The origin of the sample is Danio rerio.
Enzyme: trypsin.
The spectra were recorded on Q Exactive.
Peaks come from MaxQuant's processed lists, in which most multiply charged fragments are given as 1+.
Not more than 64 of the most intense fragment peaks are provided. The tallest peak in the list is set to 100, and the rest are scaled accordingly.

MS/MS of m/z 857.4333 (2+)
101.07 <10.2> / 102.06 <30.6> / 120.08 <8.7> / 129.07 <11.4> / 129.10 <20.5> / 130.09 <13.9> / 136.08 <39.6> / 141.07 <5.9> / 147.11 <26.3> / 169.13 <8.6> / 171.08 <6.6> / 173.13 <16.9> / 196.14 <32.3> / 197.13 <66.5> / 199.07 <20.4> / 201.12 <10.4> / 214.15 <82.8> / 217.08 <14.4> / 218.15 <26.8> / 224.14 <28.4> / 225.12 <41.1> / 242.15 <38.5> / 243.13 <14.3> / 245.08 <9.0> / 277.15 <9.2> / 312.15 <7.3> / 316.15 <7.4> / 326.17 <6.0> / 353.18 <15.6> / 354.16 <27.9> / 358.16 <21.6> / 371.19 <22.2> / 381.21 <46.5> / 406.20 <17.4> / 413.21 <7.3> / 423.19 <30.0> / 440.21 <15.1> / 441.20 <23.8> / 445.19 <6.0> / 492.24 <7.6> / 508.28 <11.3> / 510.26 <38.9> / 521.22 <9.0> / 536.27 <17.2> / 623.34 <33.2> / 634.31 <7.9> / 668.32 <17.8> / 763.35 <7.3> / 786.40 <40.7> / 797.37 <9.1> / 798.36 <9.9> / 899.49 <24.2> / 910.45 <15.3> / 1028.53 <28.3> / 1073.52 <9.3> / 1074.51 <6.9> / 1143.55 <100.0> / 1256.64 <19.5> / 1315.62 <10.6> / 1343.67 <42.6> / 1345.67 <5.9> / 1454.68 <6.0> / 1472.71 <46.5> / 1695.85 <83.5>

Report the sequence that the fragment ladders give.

With a charge of 2+, the precursor at m/z 857.4333 amounts to 1712.852 Da as a neutral molecule.

y ladder as read from the C-terminus, with water plus a proton (19.018) as the base:
y1 147.11: +128.09 = K
y2 218.15: +71.04 = A
y3 381.21: +163.06 = Y
y4 510.26: +129.05 = E
y5 623.34: +113.08 = L/I
y6 786.40: +163.06 = Y
y7 899.49: +113.09 = L/I
y8 1028.53: +129.04 = E
y9 1143.55: +115.02 = D
y10 1256.64: +113.09 = L/I
y11 1343.67: +87.03 = S
y12 1472.71: +129.04 = E
From the final y ion to the full peptide (MH+): 241.15 = a gap (could be L/I + Q, in either order)

Reading the b ions from the N-terminus, with a proton (1.007) as the start:
b2 242.15: +241.14 = a gap (could be L/I + Q, in either order)
b3 371.19: +129.04 = E

Together the steps give [241.14 Da]ESLDELYLEYAK, with each open stretch written as its mass. Each L may be isoleucine.

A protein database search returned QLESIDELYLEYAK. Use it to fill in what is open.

- QL: calculated 241.143, observed 241.14
Whole peptide: calculated 1712.851 Da, measured 1712.852.

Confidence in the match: 0.99
Fragment matches:
101.07	a1
102.06	E immonium
129.10	y1-H2O
130.09	y1-NH3
136.08	Y immonium
147.11	y1
199.07	int ES-H2O
201.12	y2-NH3
214.15	a2
217.08	int ES
218.15	y2
224.14	b2-H2O
225.12	b2-NH3
242.15	b2
243.13	int LE
245.08	int DE
277.15	int LY
316.15	int SID
353.18	b3-H2O
354.16	b3-NH3
358.16	int IDE
371.19	b3
381.21	y3
406.20	int ELY
440.21	b4-H2O
441.20	b4-NH3
445.19	int ESID
492.24	y4-H2O
510.26	y4
521.22	int DELY
623.34	y5
786.40	y6
797.37	b7-H2O
798.36	b7-NH3
899.49	y7
910.45	b8-H2O
1028.53	y8
1073.52	b9-H2O
1074.51	b9-NH3
1143.55	y9
1256.64	y10
1343.67	y11
1472.71	y12